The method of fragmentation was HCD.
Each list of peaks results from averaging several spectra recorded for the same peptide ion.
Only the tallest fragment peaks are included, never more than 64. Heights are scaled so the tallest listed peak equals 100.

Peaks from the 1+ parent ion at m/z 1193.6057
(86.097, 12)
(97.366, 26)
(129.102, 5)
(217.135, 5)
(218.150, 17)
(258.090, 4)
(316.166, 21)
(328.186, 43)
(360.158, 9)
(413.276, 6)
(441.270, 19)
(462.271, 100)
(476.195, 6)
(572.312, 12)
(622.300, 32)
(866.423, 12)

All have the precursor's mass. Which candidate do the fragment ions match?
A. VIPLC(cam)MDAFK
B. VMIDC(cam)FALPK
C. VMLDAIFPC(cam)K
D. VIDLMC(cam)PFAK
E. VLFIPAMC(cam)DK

Choose D, VIDLMC(cam)PFAK. Counting the matched b and y ions gives 0 for A, 0 for B, 0 for C, 7 for D and 0 for E.

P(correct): 0.99
What each peak is:
m/z 86.10: immonium L/I
m/z 129.10: y(1)-H2O
m/z 218.15: y(2)
m/z 258.09: int C(cam)P
m/z 316.17: int PFA
m/z 328.19: b(3)
m/z 360.16: int DLM
m/z 413.28: a(4)
m/z 441.27: b(4)
m/z 462.27: y(4)
m/z 476.20: int C(cam)PFA
m/z 572.31: b(5)
m/z 622.30: y(5)
m/z 866.42: y(7)